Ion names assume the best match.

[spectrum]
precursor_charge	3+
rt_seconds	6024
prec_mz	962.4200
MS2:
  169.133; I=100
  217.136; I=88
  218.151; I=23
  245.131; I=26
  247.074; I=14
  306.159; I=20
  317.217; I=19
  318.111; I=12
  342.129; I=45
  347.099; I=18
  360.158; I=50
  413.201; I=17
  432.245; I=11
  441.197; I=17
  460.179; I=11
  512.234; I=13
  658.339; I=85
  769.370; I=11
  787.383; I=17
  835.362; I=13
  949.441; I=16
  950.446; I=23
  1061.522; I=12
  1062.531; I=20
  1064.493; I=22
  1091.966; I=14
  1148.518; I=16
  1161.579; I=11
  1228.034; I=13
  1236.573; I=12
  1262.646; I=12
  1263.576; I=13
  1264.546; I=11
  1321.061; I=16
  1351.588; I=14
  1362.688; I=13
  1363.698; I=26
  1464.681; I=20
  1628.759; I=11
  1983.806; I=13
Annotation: 218.15 y2, 317.22 y3, 432.25 y4, 658.34 y6, 787.38 y7, 950.45 y8, 1064.49 y9, 1236.57 y11, 1351.59 y12, 1464.68 y13, 1228.03 y21²⁺, 1321.06 y23²⁺, 245.13 b2, 360.16 b3, 769.37 y7-H2O, 217.14 a2, 247.07 int MD, 318.11 int MDA, 342.13 int PED, 347.10 int DAC(cam), 441.20 int PEDV, 512.23 int PEDVA
Sequences that fit:
1) LMDAC(cam)LEAGC(cam)HYLDTANYEPEDVAK - very strong
Modified residues: carbamidomethylation on C5 and carbamidomethylation on C10
Formula: C122H185N31O44S3

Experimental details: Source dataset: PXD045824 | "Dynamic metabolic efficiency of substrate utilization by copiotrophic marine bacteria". The study's record names Alteromonas macleodii and Ruegeria pomeroyi DSS-3. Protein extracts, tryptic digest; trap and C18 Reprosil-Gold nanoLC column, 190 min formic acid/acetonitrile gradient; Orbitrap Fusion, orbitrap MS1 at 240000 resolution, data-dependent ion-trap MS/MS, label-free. Protease: trypsin. Instrument used: Orbitrap Fusion.